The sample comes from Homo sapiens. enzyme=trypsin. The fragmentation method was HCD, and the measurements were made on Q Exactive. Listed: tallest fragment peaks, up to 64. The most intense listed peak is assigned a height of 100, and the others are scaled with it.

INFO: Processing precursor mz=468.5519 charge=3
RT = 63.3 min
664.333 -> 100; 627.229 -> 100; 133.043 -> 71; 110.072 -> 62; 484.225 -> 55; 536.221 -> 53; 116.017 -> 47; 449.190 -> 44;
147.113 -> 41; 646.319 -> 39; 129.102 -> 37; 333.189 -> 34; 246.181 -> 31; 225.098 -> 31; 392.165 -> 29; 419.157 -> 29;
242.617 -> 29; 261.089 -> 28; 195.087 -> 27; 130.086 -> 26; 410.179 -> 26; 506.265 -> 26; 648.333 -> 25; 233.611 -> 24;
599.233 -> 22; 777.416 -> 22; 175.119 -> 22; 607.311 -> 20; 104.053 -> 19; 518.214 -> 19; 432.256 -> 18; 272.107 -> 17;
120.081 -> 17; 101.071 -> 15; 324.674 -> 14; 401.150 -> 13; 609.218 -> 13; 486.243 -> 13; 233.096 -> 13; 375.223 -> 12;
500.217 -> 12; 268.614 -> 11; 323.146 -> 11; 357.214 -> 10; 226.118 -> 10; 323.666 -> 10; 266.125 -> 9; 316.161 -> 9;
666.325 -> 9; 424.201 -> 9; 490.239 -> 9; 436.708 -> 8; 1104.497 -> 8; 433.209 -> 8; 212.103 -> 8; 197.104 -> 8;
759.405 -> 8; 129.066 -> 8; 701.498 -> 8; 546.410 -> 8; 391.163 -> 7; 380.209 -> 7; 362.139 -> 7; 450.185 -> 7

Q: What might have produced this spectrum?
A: HGAGSGC(+57.02)LGTMEVK (99%)

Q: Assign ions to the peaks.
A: y1 = 147.113 | y2 = 246.181 | y3 = 375.223 | y4 = 506.265 | y5 = 607.311 | y6 = 664.333 | y7 = 777.416 | b2 = 195.087 | b3 = 266.125 | b4 = 323.146 | b5 = 410.179 | b7 = 627.229 | y1-H2O = 129.102 | y1-NH3 = 130.086 | y3-H2O = 357.214 | y6-H2O = 646.319 | y6-H2O++ = 323.666 | y7-H2O = 759.405 | y7-H2O++ = 380.209 | b5-H2O = 392.165 | b6-H2O = 449.190 | b6-H2O++ = 225.098 | b7-H2O = 609.218 | a7 = 599.233 | internal-GA-CO = 101.071 | internal-GA = 129.066 | internal-TM = 233.096 | internal-ME = 261.089 | internal-TME = 362.139 | internal-GTME = 419.157 | imm M = 104.053 | imm H = 110.072 | imm C(cam) = 133.043

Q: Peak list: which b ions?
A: b2, b3, b4, b5 and b7.